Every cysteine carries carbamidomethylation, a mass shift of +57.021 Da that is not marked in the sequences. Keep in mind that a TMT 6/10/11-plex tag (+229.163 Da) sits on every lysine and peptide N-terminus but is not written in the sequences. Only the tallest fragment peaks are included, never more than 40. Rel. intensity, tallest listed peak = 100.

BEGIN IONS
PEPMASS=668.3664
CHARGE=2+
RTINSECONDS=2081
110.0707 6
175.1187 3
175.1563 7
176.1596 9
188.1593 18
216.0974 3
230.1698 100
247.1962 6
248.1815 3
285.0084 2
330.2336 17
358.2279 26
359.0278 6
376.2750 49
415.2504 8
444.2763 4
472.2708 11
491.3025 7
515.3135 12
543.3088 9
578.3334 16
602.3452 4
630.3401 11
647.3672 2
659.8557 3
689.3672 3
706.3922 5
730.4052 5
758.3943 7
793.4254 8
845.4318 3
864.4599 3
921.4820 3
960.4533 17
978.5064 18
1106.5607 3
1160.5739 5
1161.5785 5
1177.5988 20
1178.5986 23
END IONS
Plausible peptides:
  QGGASQSDK, almost certain, 99%
Modified residues: only the fixed ones | Formula: C49[13C]8H96N14[15N]2O20 | Theoretical neutral mass: 1334.7196 Da | Mass error: -1.0 ppm | Intensity explained: 75% | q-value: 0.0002 | Source protein: Solute carrier family 2, facilitated glucose transporter member 1 (SLC2A1, P11166) | Organism: Homo sapiens | Precursor neutral mass: 1334.718 Da
Peak identities: internal SQ at 216.0974; intact tag at 230.1698; a_1 at 330.2336; b_1 at 358.2279; y_1 at 376.2750; b_2 at 415.2504; a_3 at 444.2763; b_3 at 472.2708; y_2 at 491.3025; a_4 at 515.3135; b_4 at 543.3088; y_3 at 578.3334; a_5 at 602.3452; b_5 at 630.3401; p-NH3²⁺ at 659.8557; y_4-NH3 at 689.3672; y_4 at 706.3922; a_6 at 730.4052; b_6 at 758.3943; y_5 at 793.4254; b_7 at 845.4318; y_6 at 864.4599; y_7 at 921.4820; b_8 at 960.4533; y_8 at 978.5064

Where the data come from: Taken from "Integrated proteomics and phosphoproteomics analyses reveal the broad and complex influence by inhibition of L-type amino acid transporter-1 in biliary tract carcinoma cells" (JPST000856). Sample source (organism): Homo sapiens. The proteins were cleaved with trypsin. Data were collected on Q Exactive.